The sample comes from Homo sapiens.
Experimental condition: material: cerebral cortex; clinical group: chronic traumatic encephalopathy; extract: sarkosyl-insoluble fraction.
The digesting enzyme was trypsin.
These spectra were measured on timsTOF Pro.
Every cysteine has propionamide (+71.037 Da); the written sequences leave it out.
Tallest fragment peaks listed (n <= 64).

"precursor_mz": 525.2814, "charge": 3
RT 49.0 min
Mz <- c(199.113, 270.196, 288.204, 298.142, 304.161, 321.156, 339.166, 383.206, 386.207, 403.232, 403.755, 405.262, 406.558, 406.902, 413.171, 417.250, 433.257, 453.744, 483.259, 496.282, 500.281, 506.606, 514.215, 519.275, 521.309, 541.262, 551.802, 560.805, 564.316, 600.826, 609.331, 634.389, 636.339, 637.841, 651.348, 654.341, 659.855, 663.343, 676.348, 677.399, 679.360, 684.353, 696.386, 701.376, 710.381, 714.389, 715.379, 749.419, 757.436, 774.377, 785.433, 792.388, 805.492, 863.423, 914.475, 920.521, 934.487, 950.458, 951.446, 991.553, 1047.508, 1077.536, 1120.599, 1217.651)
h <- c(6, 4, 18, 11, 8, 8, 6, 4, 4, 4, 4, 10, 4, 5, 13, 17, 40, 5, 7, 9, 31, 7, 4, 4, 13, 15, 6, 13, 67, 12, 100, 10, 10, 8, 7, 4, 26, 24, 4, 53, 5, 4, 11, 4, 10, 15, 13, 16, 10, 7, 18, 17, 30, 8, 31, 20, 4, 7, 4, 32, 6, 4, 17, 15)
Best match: GPTTPEADKIFLER [near certain]
PTMs: none | Elemental formula: C70H112N18O23 | Calculated mass: 1572.8148 Da | Share of listed intensity explained: 51% | Cleavages seen: 11 of 13 | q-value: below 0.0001 | Precursor neutral mass: 1572.822 Da | Termini: one end was not made by the enzyme
Assigned peaks: [(298.142, "PEA internal"), (304.161, "y2"), (339.166, "b4-18"), (417.250, "y3"), (496.282, "y8(2+)"), (519.275, "precursor-18(3+)"), (541.262, "PEADK internal"), (551.802, "y9-18(2+)"), (560.805, "y9(2+)"), (564.316, "y4"), (609.331, "y10(2+)"), (651.348, "y11-17(2+)"), (659.855, "y11(2+)"), (677.399, "y5"), (701.376, "y12-18(2+)"), (710.381, "y12(2+)"), (805.492, "y6"), (920.521, "y7"), (991.553, "y8"), (1120.599, "y9"), (1217.651, "y10")]